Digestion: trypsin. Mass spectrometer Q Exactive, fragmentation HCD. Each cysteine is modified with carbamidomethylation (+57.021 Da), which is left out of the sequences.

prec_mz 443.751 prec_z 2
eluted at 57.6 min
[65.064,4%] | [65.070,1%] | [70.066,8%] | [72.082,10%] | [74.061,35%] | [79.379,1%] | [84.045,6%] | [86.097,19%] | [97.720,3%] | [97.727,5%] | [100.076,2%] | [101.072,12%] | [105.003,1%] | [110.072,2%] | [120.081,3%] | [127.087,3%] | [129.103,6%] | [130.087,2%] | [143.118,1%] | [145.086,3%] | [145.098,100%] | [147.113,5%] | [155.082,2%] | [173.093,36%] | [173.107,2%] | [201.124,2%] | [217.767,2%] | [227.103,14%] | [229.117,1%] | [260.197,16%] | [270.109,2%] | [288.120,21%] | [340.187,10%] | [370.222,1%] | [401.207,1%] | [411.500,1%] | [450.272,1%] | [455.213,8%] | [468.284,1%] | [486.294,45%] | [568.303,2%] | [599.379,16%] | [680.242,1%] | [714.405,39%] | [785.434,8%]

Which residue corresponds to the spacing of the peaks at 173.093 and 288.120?
The gap amounts to 115.027; the matching residue is aspartate (D) at residue mass 115.027.

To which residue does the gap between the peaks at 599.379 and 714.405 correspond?
The observed gap, 115.026, agrees with the residue mass of aspartate (D), 115.027.

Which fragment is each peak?
y1 +K	147.113
y2 +L	260.197
y4 +PE	486.294
y5 +L	599.379
y6 +D	714.405
b2 +TA	173.093
b3 +D	288.120
b4 +L	401.207
y1-H2O	129.103
y1-NH3	130.087
y4-H2O	468.284
b2-H2O	155.082
b3-H2O	270.109
a1	74.061
a2	145.098
internal-DL-CO	201.124
internal-PE	227.103
internal-DL	229.117
internal-LPE	340.187
internal-DLPE	455.213
immonium P	70.066
immonium E-H2O	84.045
immonium L/I	86.097

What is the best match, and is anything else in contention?
TADLPELK (prob. 0.99)

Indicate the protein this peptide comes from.
Vitellogenin (NEMVEDRAFT_v1g205229, A7S177), residues 1185 to 1192.

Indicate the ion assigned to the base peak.
The ion at m/z 145.098 is a2, corresponding to the first 2 residues (TA), charge 1+, minus CO.

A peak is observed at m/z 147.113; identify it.
The ion y1 accounts for m/z 147.113: the last residue (K), charge 1+.

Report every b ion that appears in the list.
b2, b3 and b4.